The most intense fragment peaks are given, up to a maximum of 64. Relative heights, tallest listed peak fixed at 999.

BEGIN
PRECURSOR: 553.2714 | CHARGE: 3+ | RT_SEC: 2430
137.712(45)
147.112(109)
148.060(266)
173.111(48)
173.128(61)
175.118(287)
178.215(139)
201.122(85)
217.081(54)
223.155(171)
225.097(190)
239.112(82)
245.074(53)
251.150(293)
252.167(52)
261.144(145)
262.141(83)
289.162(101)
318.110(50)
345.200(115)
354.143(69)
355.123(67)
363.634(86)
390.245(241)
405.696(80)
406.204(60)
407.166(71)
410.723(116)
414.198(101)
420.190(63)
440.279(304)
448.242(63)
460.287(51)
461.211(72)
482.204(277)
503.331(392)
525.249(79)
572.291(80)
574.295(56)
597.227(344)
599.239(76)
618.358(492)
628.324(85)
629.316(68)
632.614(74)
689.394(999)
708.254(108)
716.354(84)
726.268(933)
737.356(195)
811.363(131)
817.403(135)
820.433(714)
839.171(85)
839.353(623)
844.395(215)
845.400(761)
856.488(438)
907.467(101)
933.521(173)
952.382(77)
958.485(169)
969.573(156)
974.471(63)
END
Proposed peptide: HSEQNELMADISKR [99%]
Molecular formula: C67H112N22O25S
Theoretical neutral mass: 1656.7890 Da
Intensity explained: 36%
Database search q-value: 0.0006
Source protein: cTAGE family member 2 (CTAGE1, Q96RT6)
Species: Homo sapiens
Precursor neutral mass: 1656.792 Da
Fragment assignments: 175.118 -> y1, 390.245 -> y3, 503.331 -> y4, 252.167 -> y4(2+), 618.358 -> y5, 689.394 -> y6, 345.200 -> y6(2+), 820.433 -> y7, 410.723 -> y7(2+), 933.521 -> y8, 225.097 -> b2, 354.143 -> b3, 482.204 -> b4, 708.254 -> b6-NH3, 952.382 -> b8-NH3, 318.110 -> internal-MAD

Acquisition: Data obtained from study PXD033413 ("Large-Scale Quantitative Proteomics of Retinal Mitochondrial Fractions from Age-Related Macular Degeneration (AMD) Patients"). The sample comes from Homo sapiens. Sample conditions: material: retinal pigment epithelium, organelle-enriched fraction; clinical group: early AMD (Minnesota Grading System stage 2). The proteins had been digested by trypsin. Measurements were performed with Orbitrap Fusion Lumos as the instrument.